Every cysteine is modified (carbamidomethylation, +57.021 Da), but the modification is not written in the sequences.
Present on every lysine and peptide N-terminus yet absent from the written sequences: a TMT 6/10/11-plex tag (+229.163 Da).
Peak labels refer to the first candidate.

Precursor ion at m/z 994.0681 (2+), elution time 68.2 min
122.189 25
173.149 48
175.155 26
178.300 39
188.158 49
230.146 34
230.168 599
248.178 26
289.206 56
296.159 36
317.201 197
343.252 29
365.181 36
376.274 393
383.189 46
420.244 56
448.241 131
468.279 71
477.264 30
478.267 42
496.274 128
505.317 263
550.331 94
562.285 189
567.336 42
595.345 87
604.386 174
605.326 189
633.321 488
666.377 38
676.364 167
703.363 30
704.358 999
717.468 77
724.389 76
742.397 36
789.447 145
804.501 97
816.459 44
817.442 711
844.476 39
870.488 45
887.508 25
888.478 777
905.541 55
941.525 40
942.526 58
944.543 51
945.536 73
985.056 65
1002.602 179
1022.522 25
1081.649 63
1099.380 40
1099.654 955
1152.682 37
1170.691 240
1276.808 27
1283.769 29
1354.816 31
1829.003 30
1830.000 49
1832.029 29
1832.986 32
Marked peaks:
230.168  cleaved tag
289.206  a(1)
296.159  PPT internal
317.201  b(1)
376.274  y(1)
383.189  PPTS internal
420.244  a(2)
448.241  b(2)
477.264  a(3)
496.274  PPTSL internal
505.317  y(2)
550.331  y(8)^2+
562.285  b(4)
595.345  PPTSLV internal
604.386  y(3)
605.326  a(5)
633.321  b(5)
676.364  a(6)
704.358  b(6)
717.468  y(4)
789.447  a(7)
804.501  y(5)
817.442  b(7)
888.478  b(8)
905.541  y(6)
985.056  p-H2O^2+
1002.602  y(7)
1081.649  y(8)-H2O
1099.654  y(8)
1152.682  y(9)-H2O
1170.691  y(9)
1283.769  y(10)
1354.816  y(11)
Call: SMGGAAIAPPTSLVEK
Match confidence: confident
Precursor error: -0.5 ppm
Intensity explained: 86%
Backbone bonds with an ion: 14 of 15
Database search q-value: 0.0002
Neutral mass: 1986.122 Da
Order not shown by the fragments: none

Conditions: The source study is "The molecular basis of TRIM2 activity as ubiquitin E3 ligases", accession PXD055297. The study's record names Homo sapiens and Mus musculus. Protease used: trypsin. For these spectra the fragmentation method was HCD.